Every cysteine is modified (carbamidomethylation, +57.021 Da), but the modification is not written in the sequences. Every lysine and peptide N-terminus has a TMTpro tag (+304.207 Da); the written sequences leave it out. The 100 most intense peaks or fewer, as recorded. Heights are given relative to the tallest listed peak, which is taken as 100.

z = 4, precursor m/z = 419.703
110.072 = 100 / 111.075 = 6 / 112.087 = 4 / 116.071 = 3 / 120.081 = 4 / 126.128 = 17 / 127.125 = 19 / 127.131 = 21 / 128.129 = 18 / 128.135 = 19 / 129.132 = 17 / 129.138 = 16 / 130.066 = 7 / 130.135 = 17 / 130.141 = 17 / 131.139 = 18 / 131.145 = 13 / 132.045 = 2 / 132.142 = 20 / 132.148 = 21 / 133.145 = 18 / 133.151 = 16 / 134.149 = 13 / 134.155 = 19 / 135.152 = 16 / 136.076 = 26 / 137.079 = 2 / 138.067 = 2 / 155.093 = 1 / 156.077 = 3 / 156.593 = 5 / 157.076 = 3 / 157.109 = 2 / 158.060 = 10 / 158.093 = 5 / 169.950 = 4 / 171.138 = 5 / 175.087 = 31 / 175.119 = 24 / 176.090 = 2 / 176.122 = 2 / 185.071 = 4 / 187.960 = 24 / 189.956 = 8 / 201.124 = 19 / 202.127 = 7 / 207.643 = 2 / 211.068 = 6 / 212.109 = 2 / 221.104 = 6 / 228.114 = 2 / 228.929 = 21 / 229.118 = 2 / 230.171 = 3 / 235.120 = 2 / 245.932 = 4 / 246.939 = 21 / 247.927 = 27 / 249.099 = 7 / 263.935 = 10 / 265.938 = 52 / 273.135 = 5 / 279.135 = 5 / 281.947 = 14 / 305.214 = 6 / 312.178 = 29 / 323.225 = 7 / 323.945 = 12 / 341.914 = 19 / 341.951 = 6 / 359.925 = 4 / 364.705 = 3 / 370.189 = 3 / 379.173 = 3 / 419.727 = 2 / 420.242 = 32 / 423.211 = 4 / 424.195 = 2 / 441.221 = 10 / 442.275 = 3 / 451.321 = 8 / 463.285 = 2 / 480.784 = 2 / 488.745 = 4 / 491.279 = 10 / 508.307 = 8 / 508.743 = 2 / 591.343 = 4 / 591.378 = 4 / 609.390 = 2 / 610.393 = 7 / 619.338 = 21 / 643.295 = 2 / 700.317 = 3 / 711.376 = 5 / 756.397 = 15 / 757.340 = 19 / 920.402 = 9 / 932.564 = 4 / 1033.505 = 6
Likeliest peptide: DAQHYGGW(ox)EHR
Assignment confidence: 0.90
PTMs: oxidation on W8
Elemental formula: C67[13C]7H103N21[15N]2O22
Matched intensity: 58%
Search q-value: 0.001
From protein: Neutral alpha-glucosidase AB (GANAB, Q14697)
Position in protein: 559-569
Measured neutral mass: 1674.783 Da
Order not shown by the fragments: D1-A2
Fragment assignments: y1 (175.119), y2 (312.178), y2++ (156.593), y3 (441.221), y4 (643.295), y5 (700.317), y6 (757.340), y6++ (379.173), y7 (920.402), b2 (491.279), b3 (619.338), b4 (756.397), b6++ (488.745), b7 (1033.505), y1-H2O (157.109), y1-NH3 (158.093), y3-H2O (423.211), y3-NH3 (424.195), y3-H2O++ (212.109), b4-NH3++ (370.189), b7-NH3++ (508.743), a2 (463.285), a3 (591.343), imm H (110.072), imm R-NH3 (112.087), imm Y (136.076), cleaved tag (305.214), reporter (126.128), reporter (127.125), reporter (127.131), reporter (128.129), reporter (128.135), reporter (129.132), reporter (129.138), reporter (130.135), reporter (130.141), reporter (131.139), reporter (131.145), reporter (132.142), reporter (132.148), reporter (133.145), reporter (133.151), reporter (134.149), reporter (134.155), reporter (135.152), imm H 13C (111.075), imm Y 13C (137.079), y1 13C (176.122)

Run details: organism=Homo sapiens. Digestion was done with trypsin. The measurements were made on Q Exactive HF-X. Charge deconvolution was applied to those fragments whose charge was readable.